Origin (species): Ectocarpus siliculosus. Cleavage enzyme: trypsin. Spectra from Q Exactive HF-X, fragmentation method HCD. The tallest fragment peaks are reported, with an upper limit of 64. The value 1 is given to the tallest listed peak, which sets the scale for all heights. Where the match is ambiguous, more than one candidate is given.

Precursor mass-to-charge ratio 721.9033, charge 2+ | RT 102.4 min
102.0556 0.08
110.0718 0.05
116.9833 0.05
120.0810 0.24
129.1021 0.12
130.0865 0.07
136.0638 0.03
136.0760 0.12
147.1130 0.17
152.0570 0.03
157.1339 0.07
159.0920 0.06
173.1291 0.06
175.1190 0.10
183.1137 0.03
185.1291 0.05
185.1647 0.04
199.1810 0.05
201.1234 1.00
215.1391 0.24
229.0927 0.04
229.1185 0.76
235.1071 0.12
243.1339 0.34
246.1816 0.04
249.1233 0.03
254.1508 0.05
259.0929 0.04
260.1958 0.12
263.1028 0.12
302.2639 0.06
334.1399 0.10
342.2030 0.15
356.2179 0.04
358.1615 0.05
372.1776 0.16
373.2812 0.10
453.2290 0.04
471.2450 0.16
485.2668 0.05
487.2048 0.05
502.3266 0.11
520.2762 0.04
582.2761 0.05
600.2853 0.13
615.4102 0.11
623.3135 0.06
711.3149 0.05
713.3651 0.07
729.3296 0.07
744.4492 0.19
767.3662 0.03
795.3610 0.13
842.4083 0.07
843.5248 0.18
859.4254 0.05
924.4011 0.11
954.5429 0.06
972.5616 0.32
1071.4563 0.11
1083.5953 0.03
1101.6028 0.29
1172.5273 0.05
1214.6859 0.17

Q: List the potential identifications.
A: DILEEVEIEIIK (0.99)

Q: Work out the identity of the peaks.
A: 102.06 is Imm-E, 129.10 is y1-H2O, 130.09 is y1-NH3, 147.11 is y1, 201.12 is a2, 215.14 is LE-CO internal, 229.12 is b2, 243.13 is LE internal, 259.09 is EE internal, 260.20 is y2, 342.20 is b3, 356.22 is ILE internal, 358.16 is EEV internal, 372.18 is LEE internal, 373.28 is y3, 453.23 is b4-H2O, 471.25 is b4, 487.20 is EEVE internal, 502.33 is y4, 582.28 is b5-H2O, 600.29 is b5, 615.41 is y5, 744.45 is y6, 843.52 is y7, 954.54 is y8-H2O, 972.56 is y8, 1083.60 is y9-H2O, 1101.60 is y9, 1214.69 is y10
Probable co-eluting peptide: GTLTFEGDATFER, 2+, precursor 722.34. Ions: 175.12 is y1, 520.28 is b5, 623.31 is y5, 795.36 is y7, 924.40 is y8, 1172.53 is y10